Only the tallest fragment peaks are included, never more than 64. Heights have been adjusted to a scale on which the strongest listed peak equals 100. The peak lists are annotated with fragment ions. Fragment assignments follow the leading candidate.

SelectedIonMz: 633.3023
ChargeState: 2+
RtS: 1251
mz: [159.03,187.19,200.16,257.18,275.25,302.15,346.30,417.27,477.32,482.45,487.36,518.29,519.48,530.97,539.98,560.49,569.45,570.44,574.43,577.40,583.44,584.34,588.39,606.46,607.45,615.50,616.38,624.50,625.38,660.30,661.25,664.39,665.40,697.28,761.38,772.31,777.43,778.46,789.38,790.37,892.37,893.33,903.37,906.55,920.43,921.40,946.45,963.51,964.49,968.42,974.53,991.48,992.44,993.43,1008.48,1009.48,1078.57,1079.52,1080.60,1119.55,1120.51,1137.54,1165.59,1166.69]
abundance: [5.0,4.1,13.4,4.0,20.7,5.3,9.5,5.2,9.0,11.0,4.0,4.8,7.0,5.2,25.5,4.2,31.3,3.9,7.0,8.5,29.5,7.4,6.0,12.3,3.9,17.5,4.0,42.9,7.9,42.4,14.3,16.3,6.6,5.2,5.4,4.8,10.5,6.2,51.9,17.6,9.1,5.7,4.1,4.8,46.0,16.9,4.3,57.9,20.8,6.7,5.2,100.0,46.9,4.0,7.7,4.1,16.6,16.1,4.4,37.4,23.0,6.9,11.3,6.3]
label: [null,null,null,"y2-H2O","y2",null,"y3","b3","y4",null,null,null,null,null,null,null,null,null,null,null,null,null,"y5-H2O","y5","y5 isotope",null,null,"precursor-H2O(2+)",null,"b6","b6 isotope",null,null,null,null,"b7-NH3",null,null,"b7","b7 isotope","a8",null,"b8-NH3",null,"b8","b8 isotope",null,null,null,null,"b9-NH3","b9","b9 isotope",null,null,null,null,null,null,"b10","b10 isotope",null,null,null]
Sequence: RMEAGDEMAKK
Probability: 99%
PTMs: none
Chemical formula: C50H88N16O18S2
Theoretical neutral mass: 1264.5904 Da
Precursor mass error: -0.3 ppm
Explained intensity: 55%
Backbone bonds with an ion: 6 of 10
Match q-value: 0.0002
Precursor neutral mass: 1264.590 Da
Order taken from the database: R1-E3, A4-D6

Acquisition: Conditions of this sample: organism: enrichment culture (Acetobacterium wieringae and Comamonas sp.); material: cells; medium: H2/bicarbonate minimal medium; treatment: no isoprene; time: 10 days. Proteolysis: trypsin. Precursors were fragmented using HCD; instrument: Orbitrap Fusion Lumos. Fragment masses are of low resolution, good to about 0.5 m/z.